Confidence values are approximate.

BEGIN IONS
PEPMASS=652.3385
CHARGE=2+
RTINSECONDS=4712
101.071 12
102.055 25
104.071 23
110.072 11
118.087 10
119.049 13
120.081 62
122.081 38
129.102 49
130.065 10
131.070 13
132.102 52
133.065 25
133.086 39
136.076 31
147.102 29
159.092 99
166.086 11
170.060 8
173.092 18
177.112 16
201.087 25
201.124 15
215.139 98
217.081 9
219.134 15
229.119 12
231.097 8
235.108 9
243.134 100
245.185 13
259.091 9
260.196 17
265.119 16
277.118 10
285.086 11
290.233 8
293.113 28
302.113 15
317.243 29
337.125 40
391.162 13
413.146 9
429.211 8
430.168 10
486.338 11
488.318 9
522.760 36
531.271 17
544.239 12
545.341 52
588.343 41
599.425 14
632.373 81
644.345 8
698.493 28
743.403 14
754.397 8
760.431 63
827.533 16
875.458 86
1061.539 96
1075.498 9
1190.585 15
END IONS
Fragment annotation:
imm Q	101.071
imm E	102.055
y1	132.102
imm W	159.092
a2	215.139
b2	243.134
y2	245.185
WD internal	302.113
b3	429.211
y4	488.318
y9-NH3^2	522.760
y9^2	531.271
b4	544.239
y5	545.341
y6	632.373
y7-NH3	743.403
y7	760.431
y8	875.458
y9	1061.539
y10	1190.585
Candidates, best first:
  LEWDQSGSRLL (0.99)
Mods: none
Molecular formula: C57H90N16O19
Monoisotopic mass: 1302.6568 Da
Share of listed intensity explained: 52%
Protein match: Mediator of RNA polymerase II transcription subunit 16 (MED16, Q9Y2X0)
Protein's organism: Homo sapiens
Order taken from the database: S8-R9

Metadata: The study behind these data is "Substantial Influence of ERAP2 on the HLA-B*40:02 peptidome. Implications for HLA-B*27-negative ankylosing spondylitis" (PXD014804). Sample organism: Homo sapiens. HLA class I peptides immunopurified from 1x10^9 cells with W6/32 antibody, eluted with 1% TFA, 5 kDa filtered; Reprosil C18-Aqua capillary column, 180 min 7-40% acetonitrile gradient, Q Exactive Plus data-dependent MS/MS. Recorded for this sample: strain: HMy2.C1R transfected with HLA-B*40:02; material: B lymphoblastoid cells; extract: HLA class I-bound peptides (W6/32 immunoaffinity, acid elution). Protease digestion: not performed. Fragmented by HCD.